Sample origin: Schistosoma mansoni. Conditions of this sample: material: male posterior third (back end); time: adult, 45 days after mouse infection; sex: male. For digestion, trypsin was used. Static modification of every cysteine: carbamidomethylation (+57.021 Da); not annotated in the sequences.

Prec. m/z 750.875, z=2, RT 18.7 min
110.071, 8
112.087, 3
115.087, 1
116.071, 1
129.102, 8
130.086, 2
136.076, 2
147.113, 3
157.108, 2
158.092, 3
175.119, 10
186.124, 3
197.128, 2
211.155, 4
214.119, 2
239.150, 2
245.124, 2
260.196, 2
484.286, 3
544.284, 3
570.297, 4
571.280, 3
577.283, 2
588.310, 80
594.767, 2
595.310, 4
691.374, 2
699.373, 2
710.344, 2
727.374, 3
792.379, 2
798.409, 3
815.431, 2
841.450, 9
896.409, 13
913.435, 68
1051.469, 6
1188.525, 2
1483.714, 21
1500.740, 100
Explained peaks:
immonium R-NH3 112.087
y1-H2O 157.108
y1-NH3 158.092
y1 175.119
b2-NH3 239.150
y2-NH3 245.124
b4 484.286
y5-H2O 570.297
y5-NH3 571.280
y5 588.310
a6 699.373
b6-NH3 710.344
b6 727.374
b7 798.409
b8-NH3 896.409
b8 913.435
parent 1500.740
Candidate: RVVENEADPTQSR, probability 0.90
PTMs: none | Molecular formula: C60H101N21O24 | Theoretical neutral mass: 1499.7328 Da | Explained intensity: 77% | Cleavages seen: 5 of 12 | Protein's organism: Schistosoma mansoni | Precursor neutral mass: 1499.735 Da | Order taken from the database: R1-E4, N5-E6, P9-S12